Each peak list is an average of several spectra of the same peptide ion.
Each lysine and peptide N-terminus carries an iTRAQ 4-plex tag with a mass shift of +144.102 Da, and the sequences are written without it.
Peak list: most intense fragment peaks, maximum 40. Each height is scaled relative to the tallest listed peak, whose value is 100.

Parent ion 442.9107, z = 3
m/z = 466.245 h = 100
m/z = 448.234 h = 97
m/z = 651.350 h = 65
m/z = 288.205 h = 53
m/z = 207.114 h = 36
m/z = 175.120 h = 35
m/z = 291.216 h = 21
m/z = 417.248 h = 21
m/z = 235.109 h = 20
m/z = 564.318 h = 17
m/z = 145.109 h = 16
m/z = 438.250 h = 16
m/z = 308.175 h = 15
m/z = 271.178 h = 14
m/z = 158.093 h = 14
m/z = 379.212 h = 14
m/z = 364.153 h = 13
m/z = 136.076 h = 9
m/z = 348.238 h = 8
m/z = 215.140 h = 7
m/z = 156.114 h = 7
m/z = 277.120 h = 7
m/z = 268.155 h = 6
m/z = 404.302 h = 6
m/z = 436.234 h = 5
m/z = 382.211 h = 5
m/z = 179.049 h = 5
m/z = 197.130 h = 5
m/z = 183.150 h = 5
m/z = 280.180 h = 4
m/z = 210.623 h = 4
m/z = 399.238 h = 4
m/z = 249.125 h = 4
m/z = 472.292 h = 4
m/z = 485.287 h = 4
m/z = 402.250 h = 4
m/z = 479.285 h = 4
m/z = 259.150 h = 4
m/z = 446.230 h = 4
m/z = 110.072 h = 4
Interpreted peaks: 136.076 is immonium Y, 145.109 is cleaved tag, 158.093 is y1-NH3, 175.120 is y1, 207.114 is internal SF-CO, 235.109 is internal SF, 249.125 is internal FE-CO, 271.178 is y2-NH3, 277.120 is internal FE, 280.180 is a1, 288.205 is y2, 308.175 is b1, 364.153 is internal SFE, 379.212 is b2, 399.238 is y3-H2O, 417.248 is y3, 438.250 is a3, 448.234 is b3-H2O, 466.245 is b3, 564.318 is y4, 651.350 is y5
Ranking:
1. YASPISFEIR (prob. 0.99)
PTMs: only the fixed ones
Elemental formula: C59[13C]3H95N14[15N]O17
Cleavages seen: 8 of 9
Stretches of unproven order: P4-I5

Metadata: In terms of species, the sample is from Plasmodium falciparum. Tandem mass spectra were obtained by HCD.